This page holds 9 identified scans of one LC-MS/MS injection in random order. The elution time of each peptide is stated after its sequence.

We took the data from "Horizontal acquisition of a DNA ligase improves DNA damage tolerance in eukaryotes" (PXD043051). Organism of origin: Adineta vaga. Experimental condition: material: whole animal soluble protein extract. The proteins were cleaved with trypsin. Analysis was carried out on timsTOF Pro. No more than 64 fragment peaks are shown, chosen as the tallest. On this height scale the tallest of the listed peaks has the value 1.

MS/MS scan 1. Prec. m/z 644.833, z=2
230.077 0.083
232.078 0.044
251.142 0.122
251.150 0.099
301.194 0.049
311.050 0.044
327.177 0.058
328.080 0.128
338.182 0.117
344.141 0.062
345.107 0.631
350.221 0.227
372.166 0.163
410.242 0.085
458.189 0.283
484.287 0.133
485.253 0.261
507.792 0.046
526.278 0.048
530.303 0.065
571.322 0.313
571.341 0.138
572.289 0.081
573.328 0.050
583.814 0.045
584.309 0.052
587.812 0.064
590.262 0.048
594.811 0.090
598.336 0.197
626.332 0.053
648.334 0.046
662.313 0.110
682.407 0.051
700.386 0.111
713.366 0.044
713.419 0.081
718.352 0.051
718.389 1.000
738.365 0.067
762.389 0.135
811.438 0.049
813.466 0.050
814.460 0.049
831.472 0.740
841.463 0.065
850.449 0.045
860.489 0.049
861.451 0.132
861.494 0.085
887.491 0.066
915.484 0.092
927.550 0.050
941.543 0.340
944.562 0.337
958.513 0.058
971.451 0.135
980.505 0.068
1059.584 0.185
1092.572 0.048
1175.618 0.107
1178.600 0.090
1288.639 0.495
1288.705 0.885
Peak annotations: b2 = 230.077, int. HL = 251.150, b3-NH3 = 328.080, int. SHL = 338.182, b3 = 345.107, int. FSH = 372.166, b4 = 458.189, y4 = 484.287, int. IFSH = 485.253, y9(2+) = 530.303, y5 = 571.322, y10(2+) = 587.812, y6-H2O = 700.386, b6 = 718.352, y6 = 718.389, y7-H2O = 813.466, y7-NH3 = 814.460, y7 = 831.472, y8 = 944.562, y9 = 1059.584
Best match: NDDLIFSHLSK
How sure: firm, 99%
Retention time: 46.6 min

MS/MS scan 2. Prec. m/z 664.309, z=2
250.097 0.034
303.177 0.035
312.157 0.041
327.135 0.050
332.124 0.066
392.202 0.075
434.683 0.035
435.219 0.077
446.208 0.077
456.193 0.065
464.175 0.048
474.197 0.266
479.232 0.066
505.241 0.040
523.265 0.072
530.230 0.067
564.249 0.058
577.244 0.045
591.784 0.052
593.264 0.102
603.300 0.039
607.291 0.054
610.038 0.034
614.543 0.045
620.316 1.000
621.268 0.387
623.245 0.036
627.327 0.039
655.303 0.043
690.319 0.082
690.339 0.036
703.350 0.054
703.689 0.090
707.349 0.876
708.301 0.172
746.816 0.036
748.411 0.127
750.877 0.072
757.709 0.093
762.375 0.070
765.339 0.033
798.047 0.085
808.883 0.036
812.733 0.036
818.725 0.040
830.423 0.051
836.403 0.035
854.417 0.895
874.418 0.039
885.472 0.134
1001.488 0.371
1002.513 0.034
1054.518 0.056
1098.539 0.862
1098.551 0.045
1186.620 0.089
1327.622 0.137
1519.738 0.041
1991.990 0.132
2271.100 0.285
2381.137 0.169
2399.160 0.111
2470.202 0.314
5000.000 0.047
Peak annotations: b5-H2O = 456.193, b5 = 474.197, int. PFFS = 479.232, y4 = 523.265, y10(2+) = 607.291, y5 = 620.316, b6 = 621.268, precursor-H2O(2+) = 655.303, y6-NH3 = 690.319, y6 = 707.349, b7 = 708.301, y7-H2O = 836.403, y7 = 854.417, y8 = 1001.488, y9 = 1098.539
Best match: GGDPFFSPSNFR
How sure: firm, 99%
Retention time: 58.7 min

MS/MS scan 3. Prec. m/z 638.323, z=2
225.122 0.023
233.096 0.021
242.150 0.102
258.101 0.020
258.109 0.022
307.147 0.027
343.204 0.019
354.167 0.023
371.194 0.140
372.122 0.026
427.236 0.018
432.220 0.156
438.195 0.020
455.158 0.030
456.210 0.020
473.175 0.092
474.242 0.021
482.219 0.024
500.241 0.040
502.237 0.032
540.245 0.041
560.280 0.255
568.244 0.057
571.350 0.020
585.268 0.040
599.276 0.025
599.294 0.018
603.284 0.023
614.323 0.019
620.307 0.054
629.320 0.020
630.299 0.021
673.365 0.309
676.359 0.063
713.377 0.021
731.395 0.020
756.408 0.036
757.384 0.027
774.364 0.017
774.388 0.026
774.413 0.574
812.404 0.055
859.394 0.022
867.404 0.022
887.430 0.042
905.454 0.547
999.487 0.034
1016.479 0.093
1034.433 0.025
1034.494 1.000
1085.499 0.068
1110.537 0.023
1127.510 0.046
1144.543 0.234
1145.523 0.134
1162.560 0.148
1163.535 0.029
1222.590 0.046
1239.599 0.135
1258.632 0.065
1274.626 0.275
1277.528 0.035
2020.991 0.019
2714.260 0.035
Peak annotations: b2-NH3 = 225.122, int. MT = 233.096, b2 = 242.150, int. QE = 258.109, a3 = 343.204, b3-NH3 = 354.167, b3 = 371.194, y3 = 432.220, a4 = 474.242, b4 = 502.237, y4 = 560.280, b5-H2O = 585.268, b5 = 603.284, precursor-H2O(2+) = 629.320, y5 = 673.365, y6-H2O = 756.408, y6-NH3 = 757.384, y6 = 774.413, y7-H2O = 887.430, y7 = 905.454, y8-H2O = 1016.479, y8 = 1034.494, y9-H2O = 1144.543, y9-NH3 = 1145.523, y9 = 1162.560
Best match: LQEMTLQQER
How sure: firm, 99%
Retention time: 28.6 min

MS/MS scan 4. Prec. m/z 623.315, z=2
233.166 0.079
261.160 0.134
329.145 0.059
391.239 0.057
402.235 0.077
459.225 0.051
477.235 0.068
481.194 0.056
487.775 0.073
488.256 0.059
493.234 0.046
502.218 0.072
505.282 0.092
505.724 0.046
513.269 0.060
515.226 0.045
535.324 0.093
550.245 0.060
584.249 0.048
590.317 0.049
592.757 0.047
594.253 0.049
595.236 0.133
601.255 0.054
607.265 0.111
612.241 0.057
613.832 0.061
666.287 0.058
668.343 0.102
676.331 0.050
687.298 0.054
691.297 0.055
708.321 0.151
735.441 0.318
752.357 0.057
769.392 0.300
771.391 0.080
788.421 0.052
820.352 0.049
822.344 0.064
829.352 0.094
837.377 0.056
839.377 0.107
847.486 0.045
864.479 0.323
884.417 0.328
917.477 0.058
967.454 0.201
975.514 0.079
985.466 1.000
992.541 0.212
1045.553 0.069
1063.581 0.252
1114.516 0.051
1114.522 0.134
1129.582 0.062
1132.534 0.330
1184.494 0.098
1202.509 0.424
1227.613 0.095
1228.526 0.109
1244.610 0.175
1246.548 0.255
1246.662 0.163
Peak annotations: a2 = 233.166, b2 = 261.160, y3 = 391.239, b4-H2O = 459.225, b4 = 477.235, int. TDTY = 481.194, y4-NH3 = 488.256, y8(2+) = 493.234, y4 = 505.282, y5 = 668.343, y6 = 769.392, b7-H2O = 837.377, y7 = 884.417, y8-H2O = 967.454, y8 = 985.466, y9-H2O = 1114.522, y9 = 1132.534
Best match: IFTDTYNLMK
How sure: firm, 99%
Retention time: 55.8 min

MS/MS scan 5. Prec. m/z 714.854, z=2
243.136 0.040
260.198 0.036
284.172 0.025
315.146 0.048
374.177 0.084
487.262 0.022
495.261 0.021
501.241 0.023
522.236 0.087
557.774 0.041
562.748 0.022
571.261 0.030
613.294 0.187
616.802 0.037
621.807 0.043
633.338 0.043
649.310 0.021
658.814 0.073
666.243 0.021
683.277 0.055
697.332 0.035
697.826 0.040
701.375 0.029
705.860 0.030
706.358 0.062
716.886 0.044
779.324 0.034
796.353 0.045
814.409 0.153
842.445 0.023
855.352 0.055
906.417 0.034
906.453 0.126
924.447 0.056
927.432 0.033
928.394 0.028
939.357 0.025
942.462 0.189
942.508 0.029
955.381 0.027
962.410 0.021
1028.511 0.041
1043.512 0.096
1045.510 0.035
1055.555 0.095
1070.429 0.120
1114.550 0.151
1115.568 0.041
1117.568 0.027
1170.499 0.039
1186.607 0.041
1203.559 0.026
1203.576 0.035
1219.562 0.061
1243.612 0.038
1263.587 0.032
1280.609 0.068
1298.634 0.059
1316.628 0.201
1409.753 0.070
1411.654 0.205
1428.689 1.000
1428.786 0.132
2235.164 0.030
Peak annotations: y2 = 260.198, b2 = 315.146, y9(2+) = 557.774, y10-NH3(2+) = 613.294, y10(2+) = 621.807, y5 = 633.338, b5-NH3 = 666.243, b5 = 683.277, b6-NH3 = 779.324, b6 = 796.353, y7 = 906.453, b7-NH3 = 939.357, y8 = 1043.512, b8 = 1070.429, y9 = 1114.550, precursor = 1428.689
Best match: WQAHC(+57.02)IC(+57.02)NVIK
How sure: firm, 99%
Retention time: 33.0 min

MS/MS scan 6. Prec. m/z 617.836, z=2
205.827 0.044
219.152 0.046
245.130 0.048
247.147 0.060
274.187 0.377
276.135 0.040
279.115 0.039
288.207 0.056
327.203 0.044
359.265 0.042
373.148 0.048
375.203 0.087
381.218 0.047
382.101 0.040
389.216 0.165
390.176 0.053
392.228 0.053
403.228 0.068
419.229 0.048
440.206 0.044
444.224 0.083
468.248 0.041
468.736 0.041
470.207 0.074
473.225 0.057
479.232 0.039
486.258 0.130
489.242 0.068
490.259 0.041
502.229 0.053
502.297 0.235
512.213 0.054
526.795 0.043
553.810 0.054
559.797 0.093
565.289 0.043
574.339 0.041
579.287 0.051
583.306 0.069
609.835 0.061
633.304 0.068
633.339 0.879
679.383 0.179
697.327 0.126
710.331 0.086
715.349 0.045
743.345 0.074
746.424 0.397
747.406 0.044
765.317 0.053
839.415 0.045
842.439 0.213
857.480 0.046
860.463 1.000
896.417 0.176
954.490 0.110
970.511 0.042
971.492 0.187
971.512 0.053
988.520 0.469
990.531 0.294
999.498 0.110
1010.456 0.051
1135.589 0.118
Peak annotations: a2 = 219.152, int. IM = 245.130, b2 = 247.147, y2 = 274.187, int. FQ = 276.135, b3 = 375.203, y3 = 389.216, int. FQN = 390.176, y8-NH3(2+) = 486.258, b4 = 489.242, y4 = 502.297, y5 = 633.339, b6-H2O = 715.349, y6 = 746.424, y7 = 860.463, y8-H2O = 970.511, y8-NH3 = 971.492, y8 = 988.520, y9 = 1135.589
Best match: VFQNIMIDVR
How sure: firm, 99%
Retention time: 60.0 min

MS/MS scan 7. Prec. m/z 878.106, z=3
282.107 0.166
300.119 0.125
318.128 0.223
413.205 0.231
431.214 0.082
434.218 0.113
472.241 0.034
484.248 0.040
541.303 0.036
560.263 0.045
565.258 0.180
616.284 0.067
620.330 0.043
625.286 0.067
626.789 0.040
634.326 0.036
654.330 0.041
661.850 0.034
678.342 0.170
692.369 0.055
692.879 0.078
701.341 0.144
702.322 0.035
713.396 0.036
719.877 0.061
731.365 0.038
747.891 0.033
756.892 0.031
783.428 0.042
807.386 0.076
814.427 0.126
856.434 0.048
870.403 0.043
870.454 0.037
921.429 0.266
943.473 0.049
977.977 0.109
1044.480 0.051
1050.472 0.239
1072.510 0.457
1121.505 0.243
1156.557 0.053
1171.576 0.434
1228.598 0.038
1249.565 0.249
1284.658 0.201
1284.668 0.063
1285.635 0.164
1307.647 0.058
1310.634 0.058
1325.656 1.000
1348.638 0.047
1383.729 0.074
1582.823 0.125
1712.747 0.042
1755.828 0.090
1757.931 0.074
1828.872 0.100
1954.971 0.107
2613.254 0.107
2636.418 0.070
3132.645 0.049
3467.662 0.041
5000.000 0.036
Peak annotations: y3 = 434.218, b8(2+) = 472.241, y4 = 565.258, y10-H2O(2+) = 616.284, y10(2+) = 625.286, b11-NH3(2+) = 634.326, y5 = 678.342, b12(2+) = 692.369, b6 = 701.341, y12(2+) = 731.365, b13-NH3(2+) = 747.891, y6 = 807.386, b7 = 814.427, b15(2+) = 856.434, y7 = 921.429, b8 = 943.473, b17(2+) = 977.977, y8 = 1050.472, b9 = 1072.510, y9 = 1121.505, b10 = 1171.576, y10 = 1249.565, b11 = 1284.658, y11 = 1348.638, b12 = 1383.729, b14 = 1582.823, b17 = 1954.971
Best match: KINC(+57.02)GQIEEVIVQAENELMC(+57.02)VR
How sure: firm, 99%
Retention time: 93.0 min

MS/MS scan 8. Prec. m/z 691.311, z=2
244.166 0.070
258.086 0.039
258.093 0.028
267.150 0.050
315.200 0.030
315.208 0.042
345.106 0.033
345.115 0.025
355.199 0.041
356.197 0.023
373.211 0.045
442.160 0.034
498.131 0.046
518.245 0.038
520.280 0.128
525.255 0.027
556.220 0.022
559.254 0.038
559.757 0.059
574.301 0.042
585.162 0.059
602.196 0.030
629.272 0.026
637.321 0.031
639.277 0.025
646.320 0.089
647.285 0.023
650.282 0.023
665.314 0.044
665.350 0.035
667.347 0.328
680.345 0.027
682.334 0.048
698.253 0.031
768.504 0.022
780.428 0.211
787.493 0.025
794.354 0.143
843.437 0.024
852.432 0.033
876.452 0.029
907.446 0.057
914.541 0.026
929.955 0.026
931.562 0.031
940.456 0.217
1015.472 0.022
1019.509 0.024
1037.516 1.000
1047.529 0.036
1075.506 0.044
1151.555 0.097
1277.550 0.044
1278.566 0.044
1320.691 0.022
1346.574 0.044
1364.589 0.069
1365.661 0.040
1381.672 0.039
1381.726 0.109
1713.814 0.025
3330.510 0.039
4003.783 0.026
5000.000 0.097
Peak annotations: y2 = 244.166, int. PC(+57.02) = 258.093, b3 = 345.106, y3-H2O = 355.199, y3 = 373.211, b4 = 442.160, int. PC(+57.02)IF = 518.245, y4 = 520.280, b5-NH3 = 585.162, b5 = 602.196, int. PC(+57.02)IFF = 665.314, y5 = 667.347, b6-NH3 = 698.253, y6 = 780.428, int. PC(+57.02)IFFE = 794.354, y7 = 940.456, y8-H2O = 1019.509, y8 = 1037.516, y9 = 1151.555
Best match: DDNPC(+57.02)IFFEPK
How sure: firm, 99%
Retention time: 63.8 min

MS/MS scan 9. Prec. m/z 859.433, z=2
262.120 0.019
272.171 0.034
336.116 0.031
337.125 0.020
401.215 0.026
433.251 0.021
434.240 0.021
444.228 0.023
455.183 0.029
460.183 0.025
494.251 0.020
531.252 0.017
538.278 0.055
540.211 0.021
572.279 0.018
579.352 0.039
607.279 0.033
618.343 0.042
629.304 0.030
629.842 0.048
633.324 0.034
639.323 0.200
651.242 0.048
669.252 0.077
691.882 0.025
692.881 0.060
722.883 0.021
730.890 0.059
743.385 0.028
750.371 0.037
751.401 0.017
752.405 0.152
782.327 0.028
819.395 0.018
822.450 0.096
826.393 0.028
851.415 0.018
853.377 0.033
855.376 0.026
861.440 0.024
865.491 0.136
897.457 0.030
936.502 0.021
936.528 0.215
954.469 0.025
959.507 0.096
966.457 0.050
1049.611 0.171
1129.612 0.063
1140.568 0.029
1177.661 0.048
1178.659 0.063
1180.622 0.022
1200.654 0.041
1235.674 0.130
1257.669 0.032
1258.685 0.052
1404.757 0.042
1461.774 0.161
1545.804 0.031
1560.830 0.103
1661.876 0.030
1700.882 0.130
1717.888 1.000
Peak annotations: y2 = 272.171, b3 = 336.116, y3 = 401.215, y7(2+) = 433.251, y4 = 538.278, b5 = 540.211, y11(2+) = 618.343, y5 = 639.323, b6-H2O = 651.242, b6 = 669.252, y12(2+) = 691.882, y6 = 752.405, b7 = 782.327, b8 = 853.377, y7 = 865.491, y8 = 936.528, b9 = 966.457, y9 = 1049.611, y10 = 1178.659, y11 = 1235.674, y13 = 1545.804
Best match: GDYFGELALLTHEPR
How sure: firm, 99%
Retention time: 73.7 min